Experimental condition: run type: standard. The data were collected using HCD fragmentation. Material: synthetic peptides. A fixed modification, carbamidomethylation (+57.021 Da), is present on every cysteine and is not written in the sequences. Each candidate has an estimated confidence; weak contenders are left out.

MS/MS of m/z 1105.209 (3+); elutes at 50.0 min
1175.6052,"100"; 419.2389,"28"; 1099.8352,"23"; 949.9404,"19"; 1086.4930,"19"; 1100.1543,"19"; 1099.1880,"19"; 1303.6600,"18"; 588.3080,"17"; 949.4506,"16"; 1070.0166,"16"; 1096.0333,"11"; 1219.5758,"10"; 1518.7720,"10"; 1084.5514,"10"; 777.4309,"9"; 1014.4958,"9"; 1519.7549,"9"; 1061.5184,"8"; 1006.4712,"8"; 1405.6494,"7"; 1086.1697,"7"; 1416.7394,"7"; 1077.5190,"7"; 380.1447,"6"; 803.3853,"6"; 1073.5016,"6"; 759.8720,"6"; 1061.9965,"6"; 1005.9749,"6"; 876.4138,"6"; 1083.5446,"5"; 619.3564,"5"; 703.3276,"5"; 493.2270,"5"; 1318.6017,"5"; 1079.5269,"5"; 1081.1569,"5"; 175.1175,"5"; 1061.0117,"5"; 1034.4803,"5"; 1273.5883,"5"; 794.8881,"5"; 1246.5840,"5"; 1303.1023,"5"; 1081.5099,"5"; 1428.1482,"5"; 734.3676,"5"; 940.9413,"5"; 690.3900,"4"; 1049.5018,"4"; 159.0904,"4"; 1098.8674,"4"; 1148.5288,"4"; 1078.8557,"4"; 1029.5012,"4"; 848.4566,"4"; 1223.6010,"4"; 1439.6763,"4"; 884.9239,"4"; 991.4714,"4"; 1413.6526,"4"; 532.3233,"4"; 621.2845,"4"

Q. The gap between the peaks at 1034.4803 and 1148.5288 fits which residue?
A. The gap is 114.0485, which matches asparagine (N), residue mass 114.0429.

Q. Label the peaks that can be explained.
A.
| m/z | ion |
|---|---|
| 159.09 | W immonium |
| 175.12 | y1 |
| 380.14 | internal SYE |
| 419.24 | y3 |
| 493.23 | internal LSYE |
| 532.32 | y4 |
| 588.31 | y11++ |
| 619.36 | y5 |
| 690.39 | y6 |
| 703.33 | b13++ |
| 759.87 | b14++ |
| 777.43 | y7 |
| 794.89 | b15-NH3++ |
| 803.39 | b15++ |
| 848.46 | y8 |
| 876.41 | b16-NH3++ |
| 884.92 | b16++ |
| 940.94 | b17-NH3++ |
| 949.45 | b17++ |
| 1005.97 | b18++ |
| 1006.47 | b18++ M+1 |
| 1034.48 | b10 |
| 1061.01 | b19-H2O++ |
| 1061.52 | y10-NH3 |
| 1070.02 | b19++ |
| 1083.54 | y19++ |
| 1099.19 | precursor-H2O+++ |
| 1148.53 | b11 |
| 1175.61 | y11 |
| 1219.58 | b12 |
| 1303.66 | y12 |
| 1405.65 | b13 |
| 1416.74 | y13 |
| 1439.68 | b27-NH3++ |

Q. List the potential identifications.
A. VRAVDADSGYNAWLSYELQPETASASIPFR
Match probability: 99%

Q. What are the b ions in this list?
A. b10, b11, b12, b13, b14, b15, b16, b17, b18 and b19.